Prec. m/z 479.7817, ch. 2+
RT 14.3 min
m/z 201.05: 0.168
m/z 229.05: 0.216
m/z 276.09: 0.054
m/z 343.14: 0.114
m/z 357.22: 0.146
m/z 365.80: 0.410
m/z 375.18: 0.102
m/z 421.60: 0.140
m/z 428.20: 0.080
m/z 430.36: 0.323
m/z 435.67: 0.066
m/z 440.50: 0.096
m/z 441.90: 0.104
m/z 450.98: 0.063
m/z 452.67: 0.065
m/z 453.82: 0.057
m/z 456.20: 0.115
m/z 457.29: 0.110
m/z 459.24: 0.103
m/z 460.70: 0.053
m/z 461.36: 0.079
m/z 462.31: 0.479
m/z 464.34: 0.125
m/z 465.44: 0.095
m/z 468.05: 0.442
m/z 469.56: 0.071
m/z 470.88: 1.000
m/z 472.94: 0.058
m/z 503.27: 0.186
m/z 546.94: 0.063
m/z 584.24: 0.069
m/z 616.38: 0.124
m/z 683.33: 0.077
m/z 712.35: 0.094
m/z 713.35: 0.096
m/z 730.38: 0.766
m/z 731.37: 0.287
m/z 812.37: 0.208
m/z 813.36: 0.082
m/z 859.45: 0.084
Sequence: VENIKVEK
Certainty: 99%
Could also be: -
Modifications: none
Calculated mass: 957.5495 Da
Precursor mass error: -0.7 ppm
Explained intensity: 66%
Cleavages seen: 7 of 7
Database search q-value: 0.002
Protein: Integration host factor subunit alpha (ihfA, Q9KSN4)
Residues: 91-98
Organism: Vibrio cholerae
Measured neutral mass: 957.549 Da
Order not fixed by the main ion series: none
Fragment annotation:
470.88	prec-H2O 2+
730.38	y6
365.80	y6 2+
430.36	y7 2+
731.37	y6 13C
229.05	b2
812.37	b7
503.27	y4
201.05	a2
616.38	y5
456.20	b4
343.14	b3
375.18	y3
713.35	y6-NH3
712.35	y6-H2O
859.45	y7
813.36	b7 13C
428.20	a4
683.33	b6
584.24	b5
276.09	y2

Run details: Species of origin: Vibrio cholerae. The digestion used trypsin. The experiment used LTQ Orbitrap Velos as its mass spectrometer. Fragments were measured at unit resolution, so match them within 0.5 m/z.